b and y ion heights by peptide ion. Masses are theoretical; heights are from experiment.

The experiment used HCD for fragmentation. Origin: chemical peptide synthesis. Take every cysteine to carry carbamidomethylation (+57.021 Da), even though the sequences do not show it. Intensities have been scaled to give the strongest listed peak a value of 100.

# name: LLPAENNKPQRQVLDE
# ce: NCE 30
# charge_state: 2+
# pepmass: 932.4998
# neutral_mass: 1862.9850
#Peak m/z	rel_int	Ion
148.060	1	y(1)
227.175	6	b(2)
263.087	1	y(2)
324.228	1	b(3)
376.171	1	y(3)
395.265	1	b(4)
524.308	1	b(5)
603.298	1	y(5)
670.849	3	y(11)²⁺
695.383	1	b(12)²⁺
735.371	3	y(12)²⁺
744.918	5	b(13)²⁺
752.394	1	b(7)
759.400	2	y(6)
770.889	2	y(13)²⁺
801.460	3	b(14)²⁺
819.416	100	y(14)²⁺
858.973	10	b(15)²⁺
875.958	6	y(15)²⁺
880.489	1	b(8)
887.458	1	y(7)
984.511	31	y(8)
1105.600	1	b(10)
1112.606	4	y(9)
1226.649	3	y(10)
1340.692	4	y(11)
1469.734	2	y(12)
1540.771	1	y(13)
1637.824	5	y(14)

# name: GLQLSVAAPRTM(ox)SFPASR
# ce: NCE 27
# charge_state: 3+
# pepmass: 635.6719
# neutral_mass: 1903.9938
#Peak m/z	rel_int	Ion
171.113	10	b(2)
175.119	1	y(1)
299.171	26	b(3)
412.255	5	b(4)
499.287	4	b(5)
583.293	25	y(10)²⁺
598.356	1	b(6)
618.811	32	y(11)²⁺
654.330	78	y(12)²⁺
664.341	1	y(6)
703.864	39	y(13)²⁺
747.380	100	y(14)²⁺
803.922	64	y(15)²⁺
867.951	12	y(16)²⁺

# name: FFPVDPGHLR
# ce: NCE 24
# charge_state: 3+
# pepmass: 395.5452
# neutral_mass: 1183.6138
#Peak m/z	rel_int	Ion
175.119	4	y(1)
213.135	4	y(3)²⁺
241.645	1	y(4)²⁺
288.203	4	y(2)
290.172	57	y(5)²⁺
295.144	12	b(2)
347.685	9	y(6)²⁺
392.197	1	b(3)
397.219	5	y(7)²⁺
425.262	4	y(3)
445.746	67	y(8)²⁺
482.283	8	y(4)
491.265	1	b(4)
519.280	3	y(9)²⁺
579.336	100	y(5)
606.292	1	b(5)
694.363	34	y(6)
793.432	9	y(7)

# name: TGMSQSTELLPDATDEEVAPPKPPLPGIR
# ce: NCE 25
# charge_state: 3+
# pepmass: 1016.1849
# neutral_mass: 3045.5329
#Peak m/z	rel_int	Ion
175.119	2	y(1)
290.117	2	b(3)
377.149	3	b(4)
442.277	2	y(4)
505.208	5	b(5)
536.337	10	y(10)²⁺
571.856	1	y(11)²⁺
592.240	3	b(6)
749.467	9	y(7)
750.433	4	y(14)²⁺
822.330	5	b(8)
893.989	4	y(17)²⁺
935.414	10	b(9)
951.502	3	y(18)²⁺
1000.028	100	y(19)²⁺
1048.498	12	b(10)
1056.570	32	y(20)²⁺
1071.667	16	y(10)
1113.112	18	y(21)²⁺
1142.704	3	y(11)
1177.634	11	y(22)²⁺
1228.158	9	y(23)²⁺
1271.674	16	y(24)²⁺
1335.703	3	y(25)²⁺
1379.219	2	y(26)²⁺

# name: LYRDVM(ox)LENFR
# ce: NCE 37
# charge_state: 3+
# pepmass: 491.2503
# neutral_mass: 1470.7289
#Peak m/z	rel_int	Ion
175.119	49	y(1)
217.132	3	b(3)²⁺
274.645	23	b(4)²⁺
277.155	5	b(2)
322.187	26	y(2)
324.179	5	b(5)²⁺
397.697	3	b(6)²⁺
433.256	8	b(3)
436.230	94	y(3)
454.239	2	b(7)²⁺
462.734	2	y(7)²⁺
548.283	99	b(4)
565.273	100	y(4)
598.298	9	y(9)²⁺
647.351	71	b(5)
678.357	87	y(5)
679.830	21	y(10)²⁺
794.387	35	b(6)
825.392	4	y(6)
907.471	2	b(7)
924.461	1	y(7)
1039.488	2	y(8)

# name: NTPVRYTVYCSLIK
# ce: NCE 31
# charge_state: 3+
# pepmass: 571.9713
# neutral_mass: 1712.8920
#Peak m/z	rel_int	Ion
147.113	13	y(1)
216.098	15	b(2)
260.197	8	y(2)
310.675	1	y(5)²⁺
373.281	2	y(3)
392.207	4	y(6)²⁺
460.313	4	y(4)
573.797	1	y(9)²⁺
620.344	10	y(5)
651.847	3	y(10)²⁺
701.382	7	y(11)²⁺
749.908	100	y(12)²⁺
783.407	20	y(6)
784.401	7	b(13)²⁺
800.432	2	y(13)²⁺
882.475	4	y(7)
931.500	2	b(8)

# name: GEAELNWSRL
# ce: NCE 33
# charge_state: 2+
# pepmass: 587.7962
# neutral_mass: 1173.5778
#Peak m/z	rel_int	Ion
132.102	1	y(1)
187.071	72	b(2)
258.108	34	b(3)
288.203	8	y(2)
338.182	1	y(5)²⁺
375.235	32	y(3)
387.151	13	b(4)
394.724	1	y(6)²⁺
494.764	1	y(8)²⁺
500.235	2	b(5)
522.249	1	b(9)²⁺
561.314	48	y(4)
614.278	1	b(6)
675.357	100	y(5)
788.441	78	y(6)
917.484	36	y(7)
988.521	41	y(8)
1043.490	1	b(9)

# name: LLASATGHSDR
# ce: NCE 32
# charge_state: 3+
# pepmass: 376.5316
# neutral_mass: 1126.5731
#Peak m/z	rel_int	Ion
175.119	70	y(1)
227.175	24	b(2)
257.622	36	y(4)²⁺
286.133	28	y(5)²⁺
290.146	8	y(2)
298.213	1	b(3)
336.657	46	y(6)²⁺
372.175	27	y(7)²⁺
377.178	80	y(3)
415.691	40	y(8)²⁺
451.210	20	y(9)²⁺
507.752	2	y(10)²⁺
514.237	33	y(4)
571.258	100	y(5)
672.306	81	y(6)
743.343	38	y(7)
830.375	32	y(8)
901.412	9	y(9)